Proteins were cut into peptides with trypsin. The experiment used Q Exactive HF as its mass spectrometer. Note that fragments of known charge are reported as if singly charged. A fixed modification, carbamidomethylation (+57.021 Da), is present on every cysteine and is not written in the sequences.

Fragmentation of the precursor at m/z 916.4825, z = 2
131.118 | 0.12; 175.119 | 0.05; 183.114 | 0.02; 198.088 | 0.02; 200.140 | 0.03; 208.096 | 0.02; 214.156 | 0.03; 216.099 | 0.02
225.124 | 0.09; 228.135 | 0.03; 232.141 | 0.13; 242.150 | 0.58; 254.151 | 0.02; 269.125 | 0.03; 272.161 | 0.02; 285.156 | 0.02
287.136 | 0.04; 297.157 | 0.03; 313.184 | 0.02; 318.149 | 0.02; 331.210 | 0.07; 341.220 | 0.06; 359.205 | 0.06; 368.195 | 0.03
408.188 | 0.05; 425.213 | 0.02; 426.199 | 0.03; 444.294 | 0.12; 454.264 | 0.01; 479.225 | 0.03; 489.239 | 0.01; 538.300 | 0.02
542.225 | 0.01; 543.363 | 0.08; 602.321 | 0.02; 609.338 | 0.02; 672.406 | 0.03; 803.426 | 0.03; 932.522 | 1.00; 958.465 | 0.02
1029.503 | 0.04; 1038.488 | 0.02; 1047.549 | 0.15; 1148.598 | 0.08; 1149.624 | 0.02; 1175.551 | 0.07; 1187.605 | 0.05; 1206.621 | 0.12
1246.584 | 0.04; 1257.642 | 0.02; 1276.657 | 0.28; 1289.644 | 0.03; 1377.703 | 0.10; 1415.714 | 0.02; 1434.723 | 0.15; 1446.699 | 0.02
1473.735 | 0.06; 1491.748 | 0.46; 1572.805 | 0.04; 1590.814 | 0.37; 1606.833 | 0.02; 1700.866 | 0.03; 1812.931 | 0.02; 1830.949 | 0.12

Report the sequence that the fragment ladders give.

With m/z 916.4825 and charge 2+, the precursor has a neutral mass of 1830.950 Da.

y ladder, starting at 19.018 for water plus a proton, read from the C-terminus:
y1 175.119: +156.101 = R
y2 232.141: +57.022 = G
y3 331.210: +99.069 = V
y4 444.294: +113.084 = L/I
y5 543.363: +99.069 = V
y6 672.406: +129.043 = E
y8 932.522: +260.116 = maybe L/I + M(+15.99), or P + Y; order not shown
y9 1047.549: +115.027 = D
y10 1148.598: +101.049 = T
y ion 1276.657: +128.059 = maybe Q, or A + G; order not shown
y ion 1377.703: +101.046 = T
y ion 1434.723: +57.020 = G
y ion 1491.748: +57.025 = G
y ion 1590.814: +99.066 = V
Step from the last y ion to MH+: 241.14 = maybe L/I + Q; order not shown

b series, read from the N-terminus, starting from a proton (1.007):
b2 242.150: +241.143 = maybe L/I + Q; order not shown
b3 341.220: +99.070 = V

So far the sequence reads [241.143]VGGT[128.059]TD[260.116]EVLVGR, with masses in place of the unread parts. L stands for leucine or isoleucine, which have the same mass.

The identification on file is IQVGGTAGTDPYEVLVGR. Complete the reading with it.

IQ accounts for the 241.143 gap (calc. 241.143).
AG accounts for the 128.059 gap (calc. 128.059).
PY accounts for the 260.116 gap (calc. 260.116).
Peptide mass: 1830.948 Da (calculated).

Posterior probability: 99%
Peaks accounted for: 175.119 is y1, 198.088 is int(GGT-H2O), 200.140 is int(QV-CO), 214.156 is a2, 216.099 is int(GGT), 225.124 is b2-NH3, 228.135 is int(QV), 232.141 is y2, 242.150 is b2, 285.156 is int(QVG), 287.136 is int(GGTA), 331.210 is y3, 341.220 is b3, 444.294 is y4, 489.239 is int(PYEV), 538.300 is b6-H2O, 543.363 is y5, 602.321 is int(PYEVL), 609.338 is b7-H2O, 672.406 is y6, 932.522 is y8, 1047.549 is y9, 1148.598 is y10, 1187.605 is y11-H2O, 1276.657 is y12, 1377.703 is y13, 1434.723 is y14, 1473.735 is y15-H2O, 1491.748 is y15, 1572.805 is y16-H2O, 1590.814 is y16, 1700.866 is y17-H2O